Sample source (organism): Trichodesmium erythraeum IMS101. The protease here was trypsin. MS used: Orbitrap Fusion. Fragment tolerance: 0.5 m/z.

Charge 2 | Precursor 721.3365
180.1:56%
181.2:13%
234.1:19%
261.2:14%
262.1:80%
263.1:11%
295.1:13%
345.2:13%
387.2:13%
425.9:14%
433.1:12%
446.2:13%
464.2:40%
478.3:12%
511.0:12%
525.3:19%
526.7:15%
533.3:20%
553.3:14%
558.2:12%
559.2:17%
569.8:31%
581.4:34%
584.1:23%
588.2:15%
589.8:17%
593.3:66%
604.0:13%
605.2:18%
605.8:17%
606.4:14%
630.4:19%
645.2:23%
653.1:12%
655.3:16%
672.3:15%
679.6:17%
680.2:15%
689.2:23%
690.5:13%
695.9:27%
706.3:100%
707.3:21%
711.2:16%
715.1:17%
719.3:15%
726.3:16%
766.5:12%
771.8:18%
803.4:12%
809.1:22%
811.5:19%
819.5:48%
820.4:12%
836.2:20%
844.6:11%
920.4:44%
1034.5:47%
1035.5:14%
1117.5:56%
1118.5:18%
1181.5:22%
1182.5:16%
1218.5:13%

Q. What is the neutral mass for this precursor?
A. Mass (neutral) 1440.658 Da, computed as (m/z − 1.00728) × 2.

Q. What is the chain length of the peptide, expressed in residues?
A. Number of residues: 12.

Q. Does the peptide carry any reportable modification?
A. Yes, the peptide bears oxidation on M2 and oxidation on M3.

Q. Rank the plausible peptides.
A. IM(+15.99)M(+15.99)NTILESDSR
ID confidence: almost certain
Could also be: n/a

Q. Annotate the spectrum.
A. 706.3 -> y6, 262.1 -> y2, 593.3 -> y5, 819.5 -> y7, 1034.5 -> y9, 920.4 -> y8, 464.2 -> y4, 689.2 -> y6-NH3, 1181.5 -> y10, 707.3 -> y6 isotope, 605.2 -> b5-H2O, 1182.5 -> y10 isotope, 719.3 -> b6-NH3, 261.2 -> b2, 1035.5 -> y9 isotope, 446.2 -> y4-H2O, 820.4 -> y7 isotope

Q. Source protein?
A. Peptidase S16, lon-like (Tery_0478, Q118Z0), residues 38 to 49.